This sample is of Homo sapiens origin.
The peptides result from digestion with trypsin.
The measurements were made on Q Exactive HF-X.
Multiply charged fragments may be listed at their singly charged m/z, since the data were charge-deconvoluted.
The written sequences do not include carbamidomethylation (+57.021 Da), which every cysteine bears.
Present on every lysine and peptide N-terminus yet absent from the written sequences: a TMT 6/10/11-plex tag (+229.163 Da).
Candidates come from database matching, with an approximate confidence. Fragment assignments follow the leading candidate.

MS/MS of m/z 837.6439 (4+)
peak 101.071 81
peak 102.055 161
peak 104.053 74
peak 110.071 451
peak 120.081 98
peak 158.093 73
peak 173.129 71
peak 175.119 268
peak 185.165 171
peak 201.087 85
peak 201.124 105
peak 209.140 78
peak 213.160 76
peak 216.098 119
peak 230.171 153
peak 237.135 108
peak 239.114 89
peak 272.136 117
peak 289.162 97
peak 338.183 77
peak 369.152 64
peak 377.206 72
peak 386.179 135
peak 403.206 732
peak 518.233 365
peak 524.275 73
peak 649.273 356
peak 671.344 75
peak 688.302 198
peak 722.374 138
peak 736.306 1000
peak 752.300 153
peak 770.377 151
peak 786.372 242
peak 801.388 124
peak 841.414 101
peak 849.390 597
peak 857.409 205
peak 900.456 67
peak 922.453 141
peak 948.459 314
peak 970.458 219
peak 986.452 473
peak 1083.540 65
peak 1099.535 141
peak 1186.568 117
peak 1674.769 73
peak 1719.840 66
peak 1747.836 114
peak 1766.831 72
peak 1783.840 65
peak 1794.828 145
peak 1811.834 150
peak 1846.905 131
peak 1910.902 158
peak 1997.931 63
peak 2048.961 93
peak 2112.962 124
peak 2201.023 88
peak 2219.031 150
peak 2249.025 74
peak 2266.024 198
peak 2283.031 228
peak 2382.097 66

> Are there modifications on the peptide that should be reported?
Yes. Present: oxidation on M1.

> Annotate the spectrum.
{"101.071": "Imm-Q", "102.055": "Imm-E", "104.053": "Imm-M", "110.071": "Imm-H", "120.081": "Imm-F", "158.093": "y1-NH3", "173.129": "int. LS-CO", "175.119": "y1", "185.165": "int. VL-CO", "201.087": "int. AE", "201.124": "int. LS", "209.140": "int. HV-CO", "213.160": "int. VL", "216.098": "int. SQ", "230.171": "cleaved tag", "237.135": "int. HV", "239.114": "int. TH", "272.136": "y2-NH3", "289.162": "y2", "338.183": "int. THV", "377.206": "b1", "386.179": "y3-NH3", "403.206": "y3", "518.233": "y4", "524.275": "b2", "649.273": "y5", "671.344": "b3", "722.374": "b4-CH4SO", "736.306": "y6", "786.372": "b4", "849.390": "y7", "857.409": "b5", "922.453": "b6-CH4SO", "948.459": "y8", "986.452": "b6", "1099.535": "b7", "1186.568": "b8", "1674.769": "b12", "1747.836": "b13-CH4SO", "1783.840": "a13", "1811.834": "b13", "1846.905": "b14-CH4SO", "1910.902": "b14", "1997.931": "b15", "2048.961": "b16-CH4SO", "2112.962": "b16", "2249.025": "y20", "2283.031": "b18-H2O", "2382.097": "b19-H2O"}

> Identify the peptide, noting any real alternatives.
M(ox)FFDAELSQMQTHVSDTSVVLSMDNNR
How sure: 0.99

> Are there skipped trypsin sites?
Zero missed sites.

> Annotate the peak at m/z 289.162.
Identity of m/z 289.162: y2 - the last 2 residues (NR), charge 1+.

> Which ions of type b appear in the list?
b1, b2, b3, b4, b5, b6, b7, b8, b12, b13, b14, b15 and b16.